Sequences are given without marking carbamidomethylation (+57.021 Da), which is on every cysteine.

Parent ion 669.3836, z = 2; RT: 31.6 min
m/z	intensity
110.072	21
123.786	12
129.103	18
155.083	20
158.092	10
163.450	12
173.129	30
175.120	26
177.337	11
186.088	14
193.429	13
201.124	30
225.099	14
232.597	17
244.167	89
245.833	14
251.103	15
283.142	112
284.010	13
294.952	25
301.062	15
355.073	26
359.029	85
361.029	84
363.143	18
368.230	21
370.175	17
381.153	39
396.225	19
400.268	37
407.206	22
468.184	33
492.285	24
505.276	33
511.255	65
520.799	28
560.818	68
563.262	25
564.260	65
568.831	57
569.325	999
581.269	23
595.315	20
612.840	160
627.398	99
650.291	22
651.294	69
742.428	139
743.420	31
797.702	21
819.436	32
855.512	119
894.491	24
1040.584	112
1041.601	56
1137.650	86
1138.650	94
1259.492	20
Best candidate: ISPGQIN[Deamidated]QVRPK, probability 0.95
Modified residues: deamidation on N7
Chemical formula: C58H100N18O18
Calculated monoisotopic mass: 1336.7463 Da
Precursor neutral mass: 1336.753 Da
Identified fragments:
- y1-18, 129.103
- internal PG, 155.083
- internal GQ-28, 158.092
- a2, 173.129
- internal GQ, 186.088
- b2, 201.124
- y2, 244.167
- internal PGQ, 283.142
- internal SPGQ, 370.175
- internal PGQI, 396.225
- y3, 400.268
- y8^2+, 492.285
- internal PGQIN[Deamidated], 511.255
- y9^2+, 520.799
- y10-17^2+, 560.818
- y10^2+, 569.325
- y11^2+, 612.840
- y5, 627.398
- y6, 742.428
- y7, 855.512
- y9, 1040.584
- y10, 1137.650
- y10 isotope, 1138.650

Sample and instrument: The material is from Homo sapiens. Digestion of the proteins employed trypsin. The method of fragmentation was HCD.